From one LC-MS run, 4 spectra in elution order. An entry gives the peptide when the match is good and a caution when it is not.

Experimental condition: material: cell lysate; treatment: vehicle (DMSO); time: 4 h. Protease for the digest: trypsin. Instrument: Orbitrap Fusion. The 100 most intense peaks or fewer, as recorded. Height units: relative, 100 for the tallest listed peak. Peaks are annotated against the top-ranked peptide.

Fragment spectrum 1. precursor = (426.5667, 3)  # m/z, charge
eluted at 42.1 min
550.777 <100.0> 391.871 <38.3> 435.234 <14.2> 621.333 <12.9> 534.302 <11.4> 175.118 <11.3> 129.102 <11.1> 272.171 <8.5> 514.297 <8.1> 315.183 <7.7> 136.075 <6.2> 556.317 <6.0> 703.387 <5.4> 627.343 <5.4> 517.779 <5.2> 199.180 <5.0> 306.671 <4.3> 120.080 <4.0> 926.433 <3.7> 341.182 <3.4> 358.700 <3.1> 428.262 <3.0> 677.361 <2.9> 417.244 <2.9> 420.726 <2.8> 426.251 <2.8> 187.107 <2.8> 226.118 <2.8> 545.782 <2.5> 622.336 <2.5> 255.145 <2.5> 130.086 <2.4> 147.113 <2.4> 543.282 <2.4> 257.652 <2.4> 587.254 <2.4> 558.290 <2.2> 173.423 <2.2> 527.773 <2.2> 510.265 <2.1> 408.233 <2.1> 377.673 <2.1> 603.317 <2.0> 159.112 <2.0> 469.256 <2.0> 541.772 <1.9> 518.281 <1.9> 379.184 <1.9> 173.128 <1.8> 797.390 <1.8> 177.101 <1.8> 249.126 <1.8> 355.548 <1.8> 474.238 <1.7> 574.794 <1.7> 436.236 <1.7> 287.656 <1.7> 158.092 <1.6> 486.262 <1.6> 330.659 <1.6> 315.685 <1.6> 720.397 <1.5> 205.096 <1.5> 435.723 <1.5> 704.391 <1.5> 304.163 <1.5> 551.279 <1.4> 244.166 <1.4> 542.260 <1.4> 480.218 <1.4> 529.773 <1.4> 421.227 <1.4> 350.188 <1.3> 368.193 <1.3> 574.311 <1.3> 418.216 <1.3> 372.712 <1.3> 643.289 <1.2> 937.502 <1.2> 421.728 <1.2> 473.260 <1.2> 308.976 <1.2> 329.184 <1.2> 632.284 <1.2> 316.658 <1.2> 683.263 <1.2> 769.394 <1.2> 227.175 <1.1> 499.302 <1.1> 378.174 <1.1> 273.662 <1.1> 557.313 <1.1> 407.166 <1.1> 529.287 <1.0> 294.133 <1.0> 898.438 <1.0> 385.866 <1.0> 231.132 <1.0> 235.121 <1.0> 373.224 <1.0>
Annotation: imm(Y) (136.08); y1-NH3 (158.09); y1 (175.12); b2-H2O (226.12); y2-NH3 (255.15); y2 (272.17); b5++ (329.18); y3 (435.23); y3 iso1 (436.24); y8++ (517.78); y8++ iso1 (518.28); y4 (534.30); b9-H2O++ (543.28); b4 (558.29); y5-H2O (603.32); y5 (621.33); y5 iso1 (622.34); y6 (720.40)
Best match: DKK[+58.0055]QVSVYPR (prob. 70%)

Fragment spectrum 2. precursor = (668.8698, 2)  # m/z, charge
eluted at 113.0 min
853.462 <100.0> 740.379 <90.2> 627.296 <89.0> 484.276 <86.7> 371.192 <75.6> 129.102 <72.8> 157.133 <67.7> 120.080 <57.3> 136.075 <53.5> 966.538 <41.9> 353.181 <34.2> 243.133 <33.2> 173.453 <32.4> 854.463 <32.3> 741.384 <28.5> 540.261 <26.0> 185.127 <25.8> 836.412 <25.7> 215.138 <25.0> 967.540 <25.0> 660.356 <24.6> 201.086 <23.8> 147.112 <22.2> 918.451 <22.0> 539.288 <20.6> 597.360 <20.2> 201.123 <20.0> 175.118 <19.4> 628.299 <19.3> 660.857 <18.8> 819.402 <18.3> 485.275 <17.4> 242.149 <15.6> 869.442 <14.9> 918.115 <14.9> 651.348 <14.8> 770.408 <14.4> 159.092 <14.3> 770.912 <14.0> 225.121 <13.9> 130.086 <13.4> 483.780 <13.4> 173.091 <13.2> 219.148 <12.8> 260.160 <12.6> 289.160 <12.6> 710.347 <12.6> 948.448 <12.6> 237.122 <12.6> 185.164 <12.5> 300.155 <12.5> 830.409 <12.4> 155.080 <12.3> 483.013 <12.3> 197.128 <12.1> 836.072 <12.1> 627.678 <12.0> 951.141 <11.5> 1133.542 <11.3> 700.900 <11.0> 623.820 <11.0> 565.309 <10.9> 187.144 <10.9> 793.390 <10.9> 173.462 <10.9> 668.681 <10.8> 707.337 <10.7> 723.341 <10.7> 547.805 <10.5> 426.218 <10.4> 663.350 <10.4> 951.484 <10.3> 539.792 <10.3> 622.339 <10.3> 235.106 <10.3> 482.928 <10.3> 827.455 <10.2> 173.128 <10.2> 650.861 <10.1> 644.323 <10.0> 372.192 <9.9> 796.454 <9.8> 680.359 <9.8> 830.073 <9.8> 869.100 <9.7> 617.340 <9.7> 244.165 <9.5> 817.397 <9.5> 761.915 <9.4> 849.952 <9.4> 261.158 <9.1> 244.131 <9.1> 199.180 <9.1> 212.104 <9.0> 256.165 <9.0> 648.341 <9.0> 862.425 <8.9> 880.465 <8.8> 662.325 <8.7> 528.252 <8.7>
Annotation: internal LS-CO (173.13); y1 (175.12); internal LS (201.12); a2 (215.14); b2-H2O (225.12); internal LQ (242.15); b2 (243.13); y2 (289.16); b3-H2O (353.18); b3 (371.19); b3 iso1 (372.19); y3 (426.22); y8++ (483.78); b4 (484.28); b4 iso1 (485.28); y9-NH3++ (539.29); y9-NH3++ iso1 (539.79); y4 (540.26); y9++ (547.81); b5 (597.36); y5 (627.30); y5 iso1 (628.30); precursor-NH3++ (660.36); precursor-NH3++ iso1 (660.86); y6 (740.38); y6 iso1 (741.38); y7 (853.46); y7 iso1 (854.46); y8 (966.54); y8 iso1 (967.54)
Best match: [+27.9949]-TLQLLLSNHNR (prob. 85%)
Calculated monoisotopic mass: 1335.7259 Da

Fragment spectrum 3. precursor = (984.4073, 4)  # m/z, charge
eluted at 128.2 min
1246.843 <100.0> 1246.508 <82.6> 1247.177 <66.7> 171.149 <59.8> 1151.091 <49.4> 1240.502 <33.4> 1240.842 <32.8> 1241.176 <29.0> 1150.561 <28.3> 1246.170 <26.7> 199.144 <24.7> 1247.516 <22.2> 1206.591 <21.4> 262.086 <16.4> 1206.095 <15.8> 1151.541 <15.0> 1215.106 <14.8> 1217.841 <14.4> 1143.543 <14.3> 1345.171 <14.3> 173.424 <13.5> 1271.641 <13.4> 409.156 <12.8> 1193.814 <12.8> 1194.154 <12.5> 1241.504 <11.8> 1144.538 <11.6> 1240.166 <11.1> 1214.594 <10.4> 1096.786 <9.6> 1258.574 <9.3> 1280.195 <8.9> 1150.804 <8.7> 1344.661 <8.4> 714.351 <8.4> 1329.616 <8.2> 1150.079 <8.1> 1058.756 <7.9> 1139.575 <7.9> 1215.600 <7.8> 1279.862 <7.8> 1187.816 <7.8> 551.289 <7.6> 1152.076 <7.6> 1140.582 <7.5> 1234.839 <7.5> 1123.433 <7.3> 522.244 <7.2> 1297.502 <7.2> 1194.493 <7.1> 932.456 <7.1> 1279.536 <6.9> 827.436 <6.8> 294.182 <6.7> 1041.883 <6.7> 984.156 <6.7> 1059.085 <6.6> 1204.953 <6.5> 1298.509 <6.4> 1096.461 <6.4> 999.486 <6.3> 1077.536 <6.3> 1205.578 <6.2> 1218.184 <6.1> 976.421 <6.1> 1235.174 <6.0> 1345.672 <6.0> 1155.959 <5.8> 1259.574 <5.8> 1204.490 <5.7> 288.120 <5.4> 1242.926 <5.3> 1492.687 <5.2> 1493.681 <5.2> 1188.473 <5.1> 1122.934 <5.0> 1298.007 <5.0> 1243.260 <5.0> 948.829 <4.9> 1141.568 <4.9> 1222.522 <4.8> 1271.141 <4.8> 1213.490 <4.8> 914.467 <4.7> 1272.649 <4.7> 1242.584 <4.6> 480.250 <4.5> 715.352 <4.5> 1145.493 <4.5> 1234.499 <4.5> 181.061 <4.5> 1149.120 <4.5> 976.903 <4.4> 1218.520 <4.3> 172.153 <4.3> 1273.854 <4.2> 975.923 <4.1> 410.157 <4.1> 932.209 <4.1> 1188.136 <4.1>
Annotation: a2 (171.15); a2 iso1 (172.15); b2 (199.14); internal SAE (288.12); y2 (294.18); y4 (480.25); y5 (551.29); y6 (714.35); y6 iso1 (715.35); y7 (827.44); y9 (999.49); y11 (1143.54); y11 iso1 (1144.54); y32+++ (1246.17); y32+++ iso1 (1246.51); y32+++ iso2 (1246.84); y32+++ iso3 (1247.18); y12 (1258.57); y12 iso1 (1259.57); y13 (1329.62); y14 (1492.69); y14 iso1 (1493.68)
Best match: VVSAEYLNDEKFDDDEDAWYYADGSGDLYAGEFK plus a calcium ion in place of two protons (+37.947 Da), site not determined (prob. 90%)

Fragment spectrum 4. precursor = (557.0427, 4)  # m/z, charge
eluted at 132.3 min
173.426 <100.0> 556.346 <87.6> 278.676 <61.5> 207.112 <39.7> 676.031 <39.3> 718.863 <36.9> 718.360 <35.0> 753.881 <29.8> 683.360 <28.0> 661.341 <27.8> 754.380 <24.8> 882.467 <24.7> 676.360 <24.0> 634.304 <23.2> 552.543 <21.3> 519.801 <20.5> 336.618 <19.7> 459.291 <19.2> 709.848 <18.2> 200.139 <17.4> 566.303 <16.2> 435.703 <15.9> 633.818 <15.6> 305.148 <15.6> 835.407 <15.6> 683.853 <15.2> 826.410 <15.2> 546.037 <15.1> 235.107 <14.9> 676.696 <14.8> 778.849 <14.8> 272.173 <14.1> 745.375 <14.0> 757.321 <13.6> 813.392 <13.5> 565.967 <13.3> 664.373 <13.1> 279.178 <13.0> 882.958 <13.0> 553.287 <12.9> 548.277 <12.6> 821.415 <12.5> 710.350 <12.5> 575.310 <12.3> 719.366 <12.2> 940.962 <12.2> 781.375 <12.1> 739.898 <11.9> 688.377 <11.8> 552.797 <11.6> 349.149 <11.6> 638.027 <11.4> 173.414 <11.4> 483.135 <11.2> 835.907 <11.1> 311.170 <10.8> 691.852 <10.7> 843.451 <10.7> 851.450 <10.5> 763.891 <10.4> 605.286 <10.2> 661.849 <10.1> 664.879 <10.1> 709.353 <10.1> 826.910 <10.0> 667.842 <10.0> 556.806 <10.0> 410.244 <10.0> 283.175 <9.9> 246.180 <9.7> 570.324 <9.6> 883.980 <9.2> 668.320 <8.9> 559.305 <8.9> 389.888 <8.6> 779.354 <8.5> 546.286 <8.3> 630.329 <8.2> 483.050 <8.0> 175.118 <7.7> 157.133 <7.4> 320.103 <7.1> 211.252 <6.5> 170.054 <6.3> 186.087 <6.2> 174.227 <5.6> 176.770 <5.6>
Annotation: -
Best match: unassigned